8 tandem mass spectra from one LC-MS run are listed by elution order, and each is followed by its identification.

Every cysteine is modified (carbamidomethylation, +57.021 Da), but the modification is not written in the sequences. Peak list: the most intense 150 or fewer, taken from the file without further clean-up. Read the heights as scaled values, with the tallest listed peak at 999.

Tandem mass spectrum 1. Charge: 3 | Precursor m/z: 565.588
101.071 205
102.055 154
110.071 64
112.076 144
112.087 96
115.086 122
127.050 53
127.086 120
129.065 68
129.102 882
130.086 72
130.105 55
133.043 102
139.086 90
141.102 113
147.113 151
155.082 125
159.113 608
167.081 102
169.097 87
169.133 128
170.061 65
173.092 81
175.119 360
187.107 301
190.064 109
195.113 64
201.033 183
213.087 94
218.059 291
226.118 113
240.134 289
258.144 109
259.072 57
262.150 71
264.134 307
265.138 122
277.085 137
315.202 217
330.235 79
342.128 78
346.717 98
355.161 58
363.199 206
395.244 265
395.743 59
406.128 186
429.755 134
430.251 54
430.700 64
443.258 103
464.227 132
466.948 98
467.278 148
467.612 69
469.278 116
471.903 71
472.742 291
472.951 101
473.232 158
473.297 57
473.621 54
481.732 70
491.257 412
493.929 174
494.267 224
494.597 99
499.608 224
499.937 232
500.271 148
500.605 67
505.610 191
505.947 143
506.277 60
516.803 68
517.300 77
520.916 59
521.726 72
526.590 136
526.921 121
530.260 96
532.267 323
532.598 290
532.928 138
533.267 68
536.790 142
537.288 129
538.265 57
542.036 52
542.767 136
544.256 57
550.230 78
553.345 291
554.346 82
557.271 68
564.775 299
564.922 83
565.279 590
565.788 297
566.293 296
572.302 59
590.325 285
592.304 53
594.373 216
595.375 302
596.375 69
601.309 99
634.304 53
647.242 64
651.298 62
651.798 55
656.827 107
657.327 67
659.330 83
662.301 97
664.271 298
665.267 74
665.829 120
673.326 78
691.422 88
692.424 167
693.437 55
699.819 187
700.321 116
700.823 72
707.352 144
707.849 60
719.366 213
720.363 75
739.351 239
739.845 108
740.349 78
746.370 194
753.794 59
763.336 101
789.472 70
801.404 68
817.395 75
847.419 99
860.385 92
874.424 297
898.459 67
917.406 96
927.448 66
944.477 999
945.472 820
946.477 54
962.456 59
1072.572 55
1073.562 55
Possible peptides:
1. GCM[Oxidation]EEKPQEVQTSR	0.99
PTMs: oxidation on M3
Theoretical neutral mass: 1693.7400 Da
Matched intensity: 29%
Bonds covered: 12 of 13
Interpreted peaks: 944.477 y8 | 945.472 y8 isotope | 491.257 y4 | 175.119 y1 | 218.059 b2 | 472.742 y8++ | 590.325 y5 | 739.351 y12++ | 719.366 y6 | 363.199 y3 | 101.071 imm. Q | 406.128 internal M[Oxidation]EE | 102.055 imm. E | 707.352 y12-CH4SO++ | 536.790 y9++ | 464.227 y8-NH3++ | 537.288 y9++ isotope | 665.829 y11++ | 190.064 a2 | 656.827 y11-H2O++ | 133.043 imm. C(cam) | 601.309 y10++ | 847.419 y7 | 112.087 imm. R-NH3 | 720.363 y6 isotope | 262.150 y2 | 657.327 y11-H2O++ isotope | 927.448 y8-NH3 | 707.849 y12-CH4SO++ isotope | 355.161 internal PQE | 544.256 p-CH4SO+++ | 1072.572 y9 | 946.477 y8 2nd isotope | 592.304 y10-H2O++

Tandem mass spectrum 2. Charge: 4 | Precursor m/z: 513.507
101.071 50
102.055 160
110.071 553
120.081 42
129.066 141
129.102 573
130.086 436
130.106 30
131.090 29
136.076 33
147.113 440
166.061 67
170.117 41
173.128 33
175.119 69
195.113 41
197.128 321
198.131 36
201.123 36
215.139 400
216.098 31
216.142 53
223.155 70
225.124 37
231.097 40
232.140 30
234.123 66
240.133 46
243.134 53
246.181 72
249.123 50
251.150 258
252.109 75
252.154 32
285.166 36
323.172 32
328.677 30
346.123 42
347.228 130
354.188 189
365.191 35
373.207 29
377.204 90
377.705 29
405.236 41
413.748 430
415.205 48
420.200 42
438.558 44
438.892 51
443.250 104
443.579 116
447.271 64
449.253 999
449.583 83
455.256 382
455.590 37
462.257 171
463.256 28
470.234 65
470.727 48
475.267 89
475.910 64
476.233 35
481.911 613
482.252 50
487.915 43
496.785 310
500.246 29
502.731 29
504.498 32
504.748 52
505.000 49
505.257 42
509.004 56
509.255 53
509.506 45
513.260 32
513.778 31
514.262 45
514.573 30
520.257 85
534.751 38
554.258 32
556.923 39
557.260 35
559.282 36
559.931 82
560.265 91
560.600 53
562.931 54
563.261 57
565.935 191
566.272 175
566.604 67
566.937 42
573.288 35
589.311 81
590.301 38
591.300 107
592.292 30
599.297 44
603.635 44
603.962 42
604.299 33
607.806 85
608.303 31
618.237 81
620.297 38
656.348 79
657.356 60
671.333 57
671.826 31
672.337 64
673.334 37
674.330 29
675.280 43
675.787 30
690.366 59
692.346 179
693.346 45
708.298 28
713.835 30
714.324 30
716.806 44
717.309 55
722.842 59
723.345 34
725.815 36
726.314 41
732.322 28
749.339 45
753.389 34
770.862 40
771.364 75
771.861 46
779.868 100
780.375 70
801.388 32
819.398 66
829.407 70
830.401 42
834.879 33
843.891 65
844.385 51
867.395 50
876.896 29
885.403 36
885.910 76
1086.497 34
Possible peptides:
1. EILHNTEKEQHTEDTVK	0.99
PTMs: none
Theoretical neutral mass: 2049.9967 Da
Matched intensity: 44%
Bonds covered: 14 of 16
Interpreted peaks: 129.102 y1-H2O | 110.071 imm. H | 147.113 y1 | 130.086 y1-NH3 | 215.139 a2 | 565.935 y14+++ | 692.346 y6 | 566.272 y14+++ isotope | 462.257 y4 | 102.055 a1 | 347.228 y3 | 591.300 y5 | 779.868 y13++ | 475.267 b4-H2O | 520.257 y13+++ | 607.806 y10++ | 589.311 b5-H2O | 771.364 y13-NH3++ | 246.181 y2 | 829.407 y7 | 780.375 y13++ isotope | 566.604 y14+++ 2nd isotope | 819.398 b7-H2O | 843.891 b14-H2O++ | 470.234 y8-H2O++ | 672.337 y11++ | 722.842 y12++ | 690.366 b6-H2O | 671.333 b11-H2O++ | 509.004 p-H2O++++ | 243.134 b2 | 509.255 p-NH3++++ | 216.142 a2 isotope | 844.385 b14-H2O++ isotope | 101.071 imm. Q | 415.205 y7++ | 470.727 y8-NH3++ | 771.861 y13-NH3++ isotope | 509.506 p-NH3++++ isotope | 693.346 y6 isotope | 599.297 y10-NH3++ | 603.635 y15+++ | 346.123 internal TED | 566.937 y14+++ 3rd isotope | 770.862 y13-H2O++ | 590.301 b5-NH3 | 534.751 y9-H2O++ | 225.124 b2-H2O | 573.288 y5-H2O | 365.191 internal LHN | 723.345 y12++ isotope | 1086.497 y9 | 608.303 y10++ isotope | 671.826 b11-NH3++ | 714.324 y12-NH3++ | 713.835 y12-H2O++ | 130.106 y1-H2O isotope | 131.090 y1-NH3 isotope | 463.256 y4 isotope

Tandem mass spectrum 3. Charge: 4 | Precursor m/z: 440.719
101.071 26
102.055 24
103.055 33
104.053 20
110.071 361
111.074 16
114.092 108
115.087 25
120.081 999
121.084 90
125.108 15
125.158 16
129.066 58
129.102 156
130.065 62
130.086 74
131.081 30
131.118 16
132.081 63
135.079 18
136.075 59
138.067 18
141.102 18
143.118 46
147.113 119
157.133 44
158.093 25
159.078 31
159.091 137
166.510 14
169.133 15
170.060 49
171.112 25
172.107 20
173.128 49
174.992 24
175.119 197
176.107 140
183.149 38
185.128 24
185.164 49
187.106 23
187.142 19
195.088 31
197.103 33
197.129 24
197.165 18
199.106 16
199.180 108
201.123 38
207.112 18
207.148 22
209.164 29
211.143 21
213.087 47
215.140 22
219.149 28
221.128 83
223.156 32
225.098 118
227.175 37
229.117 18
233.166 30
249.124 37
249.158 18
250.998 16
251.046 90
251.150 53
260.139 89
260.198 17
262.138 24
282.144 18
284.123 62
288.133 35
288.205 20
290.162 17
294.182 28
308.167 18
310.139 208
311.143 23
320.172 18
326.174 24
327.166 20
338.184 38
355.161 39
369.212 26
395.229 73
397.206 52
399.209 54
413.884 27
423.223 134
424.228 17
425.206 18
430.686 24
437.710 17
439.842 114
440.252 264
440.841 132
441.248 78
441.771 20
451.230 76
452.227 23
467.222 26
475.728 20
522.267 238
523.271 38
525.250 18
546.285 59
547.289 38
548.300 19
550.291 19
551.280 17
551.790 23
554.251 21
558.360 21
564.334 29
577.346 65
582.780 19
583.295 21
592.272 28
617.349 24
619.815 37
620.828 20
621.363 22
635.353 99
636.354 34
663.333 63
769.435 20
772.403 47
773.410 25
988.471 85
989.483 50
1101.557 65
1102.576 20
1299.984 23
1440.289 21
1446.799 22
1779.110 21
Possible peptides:
1. FTWSHLSEHLAFER	0.99
PTMs: none
Theoretical neutral mass: 1758.8478 Da
Matched intensity: 44%
Bonds covered: 9 of 13
Interpreted peaks: 120.081 imm. F | 110.071 imm. H | 522.267 y4 | 175.119 y1 | 159.091 imm. W | 225.098 internal SH | 635.353 y5 | 121.084 imm. F isotope | 260.139 internal TW-CO | 221.128 a2 | 451.230 y3 | 1101.557 y9 | 663.333 y11++ | 251.150 internal HL | 173.128 internal LS-CO | 772.403 y6 | 157.133 internal LA-CO | 338.184 internal SHL | 201.123 internal LS | 523.271 y4 isotope | 249.124 b2 | 619.815 y10++ | 288.133 internal TW | 636.354 y5 isotope | 197.103 internal SH-CO | 223.156 internal HL-CO | 467.222 internal HLSE | 773.410 y6 isotope | 158.093 y1-NH3 | 617.349 y5-H2O | 185.128 internal LA | 102.055 imm. E | 554.251 b9-H2O++ | 320.172 internal SHL-H2O | 551.280 y9++ | 111.074 imm. H isotope

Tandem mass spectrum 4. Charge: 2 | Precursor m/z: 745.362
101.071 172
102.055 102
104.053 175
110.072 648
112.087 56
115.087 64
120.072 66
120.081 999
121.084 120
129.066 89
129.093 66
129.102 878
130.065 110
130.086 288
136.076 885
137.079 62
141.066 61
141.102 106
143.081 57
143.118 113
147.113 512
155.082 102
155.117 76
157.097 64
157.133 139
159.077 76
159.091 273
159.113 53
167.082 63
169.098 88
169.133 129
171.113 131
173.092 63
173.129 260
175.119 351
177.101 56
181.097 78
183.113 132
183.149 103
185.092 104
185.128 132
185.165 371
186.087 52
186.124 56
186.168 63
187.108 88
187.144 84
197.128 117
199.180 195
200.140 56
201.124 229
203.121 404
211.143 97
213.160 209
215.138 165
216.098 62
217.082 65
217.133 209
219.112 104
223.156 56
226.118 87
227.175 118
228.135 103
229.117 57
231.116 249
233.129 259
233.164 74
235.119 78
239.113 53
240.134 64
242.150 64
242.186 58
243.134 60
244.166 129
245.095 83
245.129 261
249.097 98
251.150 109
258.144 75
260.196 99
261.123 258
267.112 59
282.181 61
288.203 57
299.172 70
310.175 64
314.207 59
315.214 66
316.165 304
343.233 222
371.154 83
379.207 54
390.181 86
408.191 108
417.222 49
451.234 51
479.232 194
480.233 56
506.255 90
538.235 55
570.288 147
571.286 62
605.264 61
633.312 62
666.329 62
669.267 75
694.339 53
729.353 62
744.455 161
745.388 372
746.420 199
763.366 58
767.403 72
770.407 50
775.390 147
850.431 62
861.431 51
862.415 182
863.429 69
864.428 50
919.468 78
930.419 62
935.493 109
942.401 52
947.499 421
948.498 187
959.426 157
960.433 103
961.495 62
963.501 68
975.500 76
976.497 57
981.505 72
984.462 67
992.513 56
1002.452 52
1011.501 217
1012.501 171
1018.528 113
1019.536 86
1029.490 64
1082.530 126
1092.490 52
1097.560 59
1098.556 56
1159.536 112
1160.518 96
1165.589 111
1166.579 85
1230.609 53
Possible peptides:
1. YPFAPM[Oxidation]YGGFPVK	0.99
PTMs: oxidation on M6
Theoretical neutral mass: 1488.7112 Da
Matched intensity: 35%
Bonds covered: 6 of 12
Interpreted peaks: 120.081 imm. F | 136.076 imm. Y | 129.102 y1-H2O | 147.113 y1 | 947.499 y9-CH4SO | 316.165 internal PFA | 130.086 y1-NH3 | 233.129 a2 | 261.123 b2 | 343.233 y3 | 1011.501 y9 | 479.232 b4 | 948.498 y9-CH4SO isotope | 104.053 imm. M | 1012.501 y9 isotope | 1082.530 y10 | 121.084 imm. F isotope | 1018.528 y10-CH4SO | 408.191 b3 | 506.255 y9++ | 390.181 b3-H2O | 1019.536 y10-CH4SO isotope | 669.267 internal PM[Oxidation]YGGF | 767.403 y7 | 137.079 imm. Y isotope | 480.233 b4 isotope | 451.234 a4

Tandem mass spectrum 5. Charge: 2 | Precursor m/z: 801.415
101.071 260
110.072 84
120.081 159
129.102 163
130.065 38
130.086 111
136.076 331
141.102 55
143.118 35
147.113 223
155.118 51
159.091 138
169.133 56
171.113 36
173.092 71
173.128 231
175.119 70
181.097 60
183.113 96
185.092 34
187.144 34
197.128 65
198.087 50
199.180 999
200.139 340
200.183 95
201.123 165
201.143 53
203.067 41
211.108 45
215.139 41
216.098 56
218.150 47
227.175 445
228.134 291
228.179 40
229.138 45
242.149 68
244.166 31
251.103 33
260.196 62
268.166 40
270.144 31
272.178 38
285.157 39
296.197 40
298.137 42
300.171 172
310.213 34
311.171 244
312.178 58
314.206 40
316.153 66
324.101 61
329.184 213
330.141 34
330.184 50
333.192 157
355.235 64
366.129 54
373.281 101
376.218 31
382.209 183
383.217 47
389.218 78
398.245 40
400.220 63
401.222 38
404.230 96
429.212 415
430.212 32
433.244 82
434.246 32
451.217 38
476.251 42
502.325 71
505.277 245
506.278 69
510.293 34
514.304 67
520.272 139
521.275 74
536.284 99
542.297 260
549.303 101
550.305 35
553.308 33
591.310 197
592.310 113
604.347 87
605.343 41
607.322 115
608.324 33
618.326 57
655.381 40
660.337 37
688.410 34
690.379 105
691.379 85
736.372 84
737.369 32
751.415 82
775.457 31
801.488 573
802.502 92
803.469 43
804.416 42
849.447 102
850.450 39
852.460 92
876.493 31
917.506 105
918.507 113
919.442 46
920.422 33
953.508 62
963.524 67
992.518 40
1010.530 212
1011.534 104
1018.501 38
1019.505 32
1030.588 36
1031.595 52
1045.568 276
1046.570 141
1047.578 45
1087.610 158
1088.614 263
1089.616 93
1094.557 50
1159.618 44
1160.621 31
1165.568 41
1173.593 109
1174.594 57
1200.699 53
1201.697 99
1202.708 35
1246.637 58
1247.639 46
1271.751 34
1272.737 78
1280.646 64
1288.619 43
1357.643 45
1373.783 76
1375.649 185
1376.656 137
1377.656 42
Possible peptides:
1. ILSDYGTTFVTAWK	0.99
PTMs: none
Theoretical neutral mass: 1600.8137 Da
Matched intensity: 32%
Bonds covered: 12 of 13
Interpreted peaks: 199.180 a2 | 227.175 b2 | 136.076 imm. Y | 505.277 y4 | 147.113 y1 | 1010.530 y9 | 1375.649 y12 | 129.102 y1-H2O | 120.081 imm. F | 333.192 y2 | 159.091 imm. W | 1376.656 y12 isotope | 130.086 y1-NH3 | 1173.593 y10 | 1011.534 y9 isotope | 404.230 y3 | 200.183 a2 isotope | 852.460 y7 | 604.347 y5 | 751.415 y6 | 506.278 y4 isotope | 953.508 y8 | 1174.594 y10 isotope | 366.129 internal SDY | 1357.643 y12-H2O | 1288.619 y11 | 1377.656 y12 2nd isotope | 992.518 y9-H2O | 296.197 b3-H2O | 314.206 b3 | 228.179 b2 isotope
Further peaks fit a co-eluting peptide: NLTALGLNLVASGGTAK (2+, m/z 800.46): 218.150 y2 | 228.134 b2 | 329.184 b3 | 376.218 y4 | 400.220 b4 | 433.244 y5 | 520.272 y6 | 591.310 y7 | 690.379 y8 | 917.506 y10 | 1030.588 y11 | 1087.610 y12 | 1200.699 y13

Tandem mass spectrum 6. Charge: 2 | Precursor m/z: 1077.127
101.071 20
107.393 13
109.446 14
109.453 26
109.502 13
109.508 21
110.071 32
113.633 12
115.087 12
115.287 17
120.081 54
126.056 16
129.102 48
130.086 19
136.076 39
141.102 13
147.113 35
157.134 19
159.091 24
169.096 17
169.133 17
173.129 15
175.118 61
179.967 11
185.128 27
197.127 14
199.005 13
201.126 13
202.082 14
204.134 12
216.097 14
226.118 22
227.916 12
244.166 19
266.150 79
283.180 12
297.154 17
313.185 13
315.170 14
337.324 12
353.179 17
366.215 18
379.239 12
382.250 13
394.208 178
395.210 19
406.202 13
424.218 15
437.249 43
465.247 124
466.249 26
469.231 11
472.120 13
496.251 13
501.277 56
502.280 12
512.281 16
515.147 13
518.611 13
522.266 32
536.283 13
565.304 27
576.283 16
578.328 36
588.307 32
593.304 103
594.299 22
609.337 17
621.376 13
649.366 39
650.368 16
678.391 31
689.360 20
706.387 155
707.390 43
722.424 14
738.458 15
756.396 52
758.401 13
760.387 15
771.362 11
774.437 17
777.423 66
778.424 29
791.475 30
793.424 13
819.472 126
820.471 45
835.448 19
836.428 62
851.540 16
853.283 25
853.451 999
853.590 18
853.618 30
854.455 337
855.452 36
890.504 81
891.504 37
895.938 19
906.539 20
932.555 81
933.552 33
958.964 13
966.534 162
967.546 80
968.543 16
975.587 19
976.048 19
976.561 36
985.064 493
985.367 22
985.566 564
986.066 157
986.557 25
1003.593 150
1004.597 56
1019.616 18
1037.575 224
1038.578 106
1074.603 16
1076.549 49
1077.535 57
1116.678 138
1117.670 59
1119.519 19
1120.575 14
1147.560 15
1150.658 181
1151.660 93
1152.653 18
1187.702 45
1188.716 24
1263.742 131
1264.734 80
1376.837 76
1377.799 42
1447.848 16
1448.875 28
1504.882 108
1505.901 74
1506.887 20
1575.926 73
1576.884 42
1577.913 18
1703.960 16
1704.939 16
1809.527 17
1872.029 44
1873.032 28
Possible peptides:
1. ALPPAQAGALLLALPPASPSAAR	0.99
PTMs: none
Theoretical neutral mass: 2152.2368 Da
Matched intensity: 72%
Bonds covered: 15 of 22
Interpreted peaks: 853.451 y9 | 985.566 y21++ isotope | 985.064 y21++ | 854.455 y9 isotope | 1037.575 y11 | 1150.658 y12 | 394.208 internal PPAQ | 966.534 y10 | 986.066 y21++ 2nd isotope | 706.387 b8 | 1003.593 b11 | 1116.678 b12 | 1263.742 y13 | 465.247 internal PPAQA | 1504.882 y16 | 1038.578 y11 isotope | 1151.660 y12 isotope | 890.504 b10 | 1264.734 y13 isotope | 967.546 y10 isotope | 266.150 internal PPA | 1376.837 y14 | 1575.926 y17 | 777.423 b9 | 836.428 y9-NH3 | 175.118 y1 | 1004.597 b11 isotope | 501.277 y5 | 756.396 y8 | 1187.702 b13 | 707.390 b8 isotope | 649.366 b7 | 891.504 b10 isotope | 855.452 y9 2nd isotope | 578.328 b6 | 976.561 y21-NH3++ | 522.266 internal PPAQAG | 588.307 y6 | 678.391 a8 | 778.424 b9 isotope | 185.128 b2 | 466.249 internal PPAQA isotope | 689.360 b8-NH3 | 101.071 imm. Q | 395.210 internal PPAQ isotope | 157.134 a2 | 835.448 y9-H2O | 976.048 y21-H2O++ | 353.179 internal PPAS | 297.154 internal PAQ | 169.096 internal PA | 1447.848 y15 | 1703.960 y18 | 968.543 y10 2nd isotope | 650.368 b7 isotope | 313.185 internal AGAL | 496.251 internal PAQAGA | 141.102 internal PA-CO | 502.280 y5 isotope

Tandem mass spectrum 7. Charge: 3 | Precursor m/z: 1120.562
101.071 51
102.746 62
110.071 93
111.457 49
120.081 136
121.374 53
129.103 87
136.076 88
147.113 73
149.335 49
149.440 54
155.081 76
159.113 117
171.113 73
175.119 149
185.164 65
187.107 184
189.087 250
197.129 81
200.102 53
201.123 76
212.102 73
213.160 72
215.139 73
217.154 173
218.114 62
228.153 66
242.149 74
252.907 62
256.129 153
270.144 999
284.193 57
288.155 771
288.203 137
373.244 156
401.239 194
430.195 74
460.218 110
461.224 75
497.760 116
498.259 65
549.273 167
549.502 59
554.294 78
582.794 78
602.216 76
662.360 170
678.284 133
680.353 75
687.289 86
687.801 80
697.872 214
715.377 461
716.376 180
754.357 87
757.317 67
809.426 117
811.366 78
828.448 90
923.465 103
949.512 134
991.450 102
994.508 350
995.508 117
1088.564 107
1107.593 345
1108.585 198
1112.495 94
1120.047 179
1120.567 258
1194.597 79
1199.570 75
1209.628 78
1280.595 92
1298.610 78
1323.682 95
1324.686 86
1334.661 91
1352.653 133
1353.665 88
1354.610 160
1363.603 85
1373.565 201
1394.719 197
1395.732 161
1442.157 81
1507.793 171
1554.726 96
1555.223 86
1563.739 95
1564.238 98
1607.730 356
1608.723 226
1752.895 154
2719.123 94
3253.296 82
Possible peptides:
1. TSVLPNSLHIFNAISGTPTSTMVHGMTSSSSVV	0.90
PTMs: none
Theoretical neutral mass: 3358.6537 Da
Matched intensity: 39%
Bonds covered: 9 of 32
Interpreted peaks: 270.144 b3-H2O | 288.155 b3 | 1607.730 y16 | 189.087 b2 | 1608.723 y16 isotope | 697.872 b13++ | 1394.719 b13 | 401.239 b4 | 217.154 y2 | 662.360 b12++ | 1395.732 b13 isotope | 373.244 a4 | 1752.895 b17 | 256.129 internal GTP | 120.081 imm. F | 949.512 b9 | 991.450 y10 | 1564.238 b31-NH3++ isotope | 1323.682 b12 | 1563.739 b31-NH3++ | 110.071 imm. H | 1324.686 b12 isotope

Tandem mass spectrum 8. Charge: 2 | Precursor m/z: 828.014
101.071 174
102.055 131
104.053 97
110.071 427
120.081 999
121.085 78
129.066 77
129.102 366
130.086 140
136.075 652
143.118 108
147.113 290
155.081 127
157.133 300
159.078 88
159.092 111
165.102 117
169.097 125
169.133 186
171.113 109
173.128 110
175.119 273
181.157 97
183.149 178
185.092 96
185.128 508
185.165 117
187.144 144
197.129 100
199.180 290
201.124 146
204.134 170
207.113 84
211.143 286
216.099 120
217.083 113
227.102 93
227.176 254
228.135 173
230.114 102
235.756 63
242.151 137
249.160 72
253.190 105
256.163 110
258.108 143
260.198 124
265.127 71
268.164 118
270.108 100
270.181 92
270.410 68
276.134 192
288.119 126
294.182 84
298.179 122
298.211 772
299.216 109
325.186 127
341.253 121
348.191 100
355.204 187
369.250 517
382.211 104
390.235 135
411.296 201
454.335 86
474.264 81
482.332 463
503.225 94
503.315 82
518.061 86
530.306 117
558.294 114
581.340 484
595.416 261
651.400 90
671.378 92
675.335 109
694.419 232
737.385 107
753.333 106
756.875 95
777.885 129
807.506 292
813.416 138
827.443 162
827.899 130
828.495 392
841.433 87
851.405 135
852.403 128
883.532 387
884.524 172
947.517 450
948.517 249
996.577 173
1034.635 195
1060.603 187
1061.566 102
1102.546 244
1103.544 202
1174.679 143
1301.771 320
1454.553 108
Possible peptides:
1. AILLAILPM[Oxidation]SLLSVGK	0.99
PTMs: oxidation on M9
Theoretical neutral mass: 1654.0103 Da
Matched intensity: 26%
Bonds covered: 10 of 15
Interpreted peaks: 298.211 b3 | 185.128 b2 | 482.332 b5 | 947.517 y9 | 129.102 y1-H2O | 157.133 a2 | 147.113 y1 | 595.416 b6 | 948.517 y9 isotope | 411.296 b4 | 1060.603 y10 | 204.134 y2 | 130.086 y1-NH3 | 390.235 y4 | 558.294 internal PM[Oxidation]SLL | 299.216 b3 isotope | 104.053 imm. M | 454.335 a5 | 503.315 y5 | 474.264 y9++

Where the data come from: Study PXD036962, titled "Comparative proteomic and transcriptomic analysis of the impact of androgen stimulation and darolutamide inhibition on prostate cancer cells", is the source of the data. The material is from Homo sapiens. Conditions of this sample: strain: VCaP; material: prostate cancer cell line. For digestion, trypsin was used. Instrument = Q Exactive Plus; fragmentation = HCD.